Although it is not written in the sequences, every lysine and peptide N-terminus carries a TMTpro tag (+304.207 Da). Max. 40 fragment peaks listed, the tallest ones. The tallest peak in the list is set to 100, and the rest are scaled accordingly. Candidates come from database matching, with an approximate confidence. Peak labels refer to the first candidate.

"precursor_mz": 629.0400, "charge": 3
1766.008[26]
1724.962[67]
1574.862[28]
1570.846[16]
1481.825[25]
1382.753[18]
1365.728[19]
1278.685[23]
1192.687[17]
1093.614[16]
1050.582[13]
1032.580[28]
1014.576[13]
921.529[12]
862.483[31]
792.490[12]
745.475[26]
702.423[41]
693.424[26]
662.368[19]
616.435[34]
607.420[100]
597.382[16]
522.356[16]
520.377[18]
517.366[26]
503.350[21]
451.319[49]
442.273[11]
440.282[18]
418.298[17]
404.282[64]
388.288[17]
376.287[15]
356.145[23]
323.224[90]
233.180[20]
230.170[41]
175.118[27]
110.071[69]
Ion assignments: y1 +R at 175.118; y2 +K at 607.420; y6 at 1093.614; y7 +V at 1192.687; y8 +W(kyn) at 1382.753; y9 +V at 1481.825; b1 +V at 404.282; b2 +V at 503.350; b3 +W(kyn) at 693.424; b4 +V at 792.490; b5 +E at 921.529; b6 +E at 1050.582; b8 +LD at 1278.685; y8-NH3 at 1365.728; a1 at 376.287
Likeliest peptide: VVW(kyn)VEELDKR (prob. 0.80) or VVW(kyn)VEEIDKR (prob. 0.05)
The sequence fits with Ile and with Leu.
Precursor neutral mass: 1884.098 Da

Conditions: Sample from Mus musculus. Sample details: strain: C57BL/6J; genotype: wild type; mixed in run: ages 6, 15, 24 and 30 months. Peptides were generated by digestion with trypsin. Data acquired on Orbitrap Fusion Lumos.